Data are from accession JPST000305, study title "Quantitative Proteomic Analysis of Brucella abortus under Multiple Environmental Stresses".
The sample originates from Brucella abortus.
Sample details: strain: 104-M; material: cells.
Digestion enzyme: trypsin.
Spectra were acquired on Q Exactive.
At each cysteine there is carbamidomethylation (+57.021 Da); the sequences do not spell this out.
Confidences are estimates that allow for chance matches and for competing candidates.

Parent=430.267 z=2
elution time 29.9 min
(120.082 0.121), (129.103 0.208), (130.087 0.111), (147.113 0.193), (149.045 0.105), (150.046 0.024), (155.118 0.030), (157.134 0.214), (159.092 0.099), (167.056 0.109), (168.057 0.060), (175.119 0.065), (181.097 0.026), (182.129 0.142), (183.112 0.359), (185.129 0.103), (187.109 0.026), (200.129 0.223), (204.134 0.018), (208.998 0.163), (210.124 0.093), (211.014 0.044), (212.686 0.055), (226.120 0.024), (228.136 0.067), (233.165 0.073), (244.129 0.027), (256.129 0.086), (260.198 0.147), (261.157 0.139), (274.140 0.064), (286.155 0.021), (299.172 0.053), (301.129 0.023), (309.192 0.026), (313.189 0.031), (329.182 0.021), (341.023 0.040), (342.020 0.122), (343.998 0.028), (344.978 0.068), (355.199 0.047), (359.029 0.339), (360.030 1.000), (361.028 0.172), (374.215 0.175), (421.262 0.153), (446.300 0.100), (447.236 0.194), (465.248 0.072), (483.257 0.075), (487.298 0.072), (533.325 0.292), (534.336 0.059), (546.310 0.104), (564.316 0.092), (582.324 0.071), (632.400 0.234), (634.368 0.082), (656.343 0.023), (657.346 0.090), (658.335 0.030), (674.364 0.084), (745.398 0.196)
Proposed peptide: QVVSSVLK
Confidence in the match: very high
Modified residues: none; Theoretical neutral mass: 858.5175 Da; Intensity explained: 22%; Source protein: Lipoprotein, Bmp family (BruAb2_0010, Q57A71)
Matched peaks:
  632.40 y(6)+
  129.10 y(1)-H2O+
  147.11 y(1)+
  421.26 parent-H2O++
  260.20 y(2)+
  130.09 y(1)-NH3+
  446.30 y(4)+
  210.12 b(2)-H2O+
  256.13 int VSS-H2O
  483.26 b(5)-H2O+
  582.32 b(6)-H2O+
  228.14 b(2)+
  274.14 int VSS
  309.19 b(3)-H2O+
Likely co-fragmented peptide: IAQVWNK/2 at m/z 429.75, with b(2)+ 185.13, y(2)+ 261.16, b(3)+ 313.19, y(3)+ 447.24, y(5)+ 674.36, y(6)+ 745.40